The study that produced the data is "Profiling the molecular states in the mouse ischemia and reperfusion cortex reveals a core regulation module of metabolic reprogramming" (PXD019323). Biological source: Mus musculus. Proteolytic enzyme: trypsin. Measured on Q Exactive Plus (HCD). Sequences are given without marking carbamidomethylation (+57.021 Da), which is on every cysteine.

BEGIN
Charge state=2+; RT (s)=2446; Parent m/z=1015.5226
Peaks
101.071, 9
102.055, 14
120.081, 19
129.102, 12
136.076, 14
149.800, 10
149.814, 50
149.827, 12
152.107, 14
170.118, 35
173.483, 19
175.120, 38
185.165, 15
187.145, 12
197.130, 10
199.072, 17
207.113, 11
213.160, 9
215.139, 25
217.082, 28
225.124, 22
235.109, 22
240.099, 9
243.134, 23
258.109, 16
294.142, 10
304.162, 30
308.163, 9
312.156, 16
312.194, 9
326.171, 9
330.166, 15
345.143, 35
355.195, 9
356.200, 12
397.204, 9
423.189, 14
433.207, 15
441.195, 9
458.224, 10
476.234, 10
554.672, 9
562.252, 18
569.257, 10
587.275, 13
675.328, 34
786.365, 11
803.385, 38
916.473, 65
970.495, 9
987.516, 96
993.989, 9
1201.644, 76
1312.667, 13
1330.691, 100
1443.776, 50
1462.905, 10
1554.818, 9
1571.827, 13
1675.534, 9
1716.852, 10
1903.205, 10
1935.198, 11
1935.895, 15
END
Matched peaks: y1 +R (175.12); y2 +E (304.16); y3 +E (433.21); y4 +E (562.25); y5 +L (675.33); y6 +Q (803.39); y7 +L (916.47); y8 +A (987.52); y9 +K(hib) (1201.64); y10 +E (1330.69); y11 +I (1443.78); y12 +Q (1571.83); b2 +EL (243.13); b3 +S (330.17); b5 +EQ (587.28); y6-NH3 (786.37); y8-NH3 (970.50); y10-H2O (1312.67); y12-NH3 (1554.82); b2-H2O (225.12); b3-H2O (312.16); b4-H2O (441.20); b5-H2O (569.26); a1 (102.06); a2 (215.14); SE-H2O internal (199.07); SE internal (217.08); EQ-H2O internal (240.10); EQ internal (258.11); SEQ internal (345.14); LSEQ internal (458.22); immonium Q (101.07)
Leading candidate: ELSEQIEK(hib)ALQLEEER
Probability correct: 0.90
Molecular formula: C86H144N22O34; Theoretical neutral mass: 2029.0215 Da; Bond coverage: 14 of 15; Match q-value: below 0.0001; From protein: Ezrin (Ezr, P26040); Position in protein: 364-379; Observed mass: 2029.031 Da